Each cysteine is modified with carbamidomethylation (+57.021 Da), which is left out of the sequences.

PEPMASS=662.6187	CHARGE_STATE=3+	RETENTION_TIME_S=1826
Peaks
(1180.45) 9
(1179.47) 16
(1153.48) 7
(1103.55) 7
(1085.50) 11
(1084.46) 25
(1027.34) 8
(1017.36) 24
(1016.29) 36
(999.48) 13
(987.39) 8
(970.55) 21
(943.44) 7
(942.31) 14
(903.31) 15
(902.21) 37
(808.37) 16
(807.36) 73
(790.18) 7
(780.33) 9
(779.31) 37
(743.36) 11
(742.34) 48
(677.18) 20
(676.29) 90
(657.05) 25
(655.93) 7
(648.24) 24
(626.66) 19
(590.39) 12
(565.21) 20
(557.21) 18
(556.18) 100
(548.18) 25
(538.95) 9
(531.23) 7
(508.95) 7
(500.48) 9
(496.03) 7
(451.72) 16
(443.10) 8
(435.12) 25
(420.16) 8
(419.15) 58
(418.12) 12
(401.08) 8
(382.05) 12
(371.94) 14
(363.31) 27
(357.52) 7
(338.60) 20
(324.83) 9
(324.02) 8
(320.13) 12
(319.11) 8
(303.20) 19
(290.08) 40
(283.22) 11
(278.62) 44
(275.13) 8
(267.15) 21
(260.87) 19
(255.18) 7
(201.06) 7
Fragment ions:
- y(2) +DR, 290.08
- y(3) +E, 419.15
- y(4) +H, 556.18
- y(4)²⁺, 278.62
- y(5) +W, 742.34
- y(6) +C, 902.21
- y(6)²⁺, 451.72
- y(7) +N, 1016.29
- y(7)²⁺, 508.95
- y(8) +Y, 1179.47
- y(8)²⁺, 590.39
- y(9)²⁺ +M, 655.93
- b(2) +YR, 320.13
- b(3) +D, 435.12
- b(4) +L, 548.18
- b(4)²⁺, 275.13
- b(5) +Q, 676.29
- b(5)²⁺, 338.60
- b(6) +M, 807.36
- b(8) +YN, 1084.46
- y(3)-H2O, 401.08
- b(3)-NH3, 418.12
- b(4)-NH3, 531.23
- a(6), 779.31
- y(3) iso1, 420.16
- y(4) iso1, 557.21
- b(5) iso1, 677.18
- y(5) iso1, 743.36
- b(6) iso1, 808.37
- y(6) iso1, 903.31
- y(7) iso1, 1017.36
- b(8) iso1, 1085.50
- y(8) iso1, 1180.45
Call: YRDLQMYNCWHEDR - secure, 99%
Modified residues: only the fixed ones; Elemental formula: C85H120N26O26S2; Calculated monoisotopic mass: 1984.8309 Da; Precursor mass error: +1.7 ppm; Intensity explained: 70%; From protein: Asparagine synthetase [glutamine-hydrolyzing] 2 (asnH, P42113); Location: 461-474; Protein's organism: Bacillus subtilis; Order taken from the database: Y1-R2, D13-R14

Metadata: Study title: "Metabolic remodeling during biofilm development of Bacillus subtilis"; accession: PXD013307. The specimen is from Bacillus subtilis subsp. subtilis NCIB 3610 = ATCC 6051 = DSM 10. Protease: trypsin. Frag. method: HCD. Fragments were measured at unit resolution, so match them within 0.5 m/z.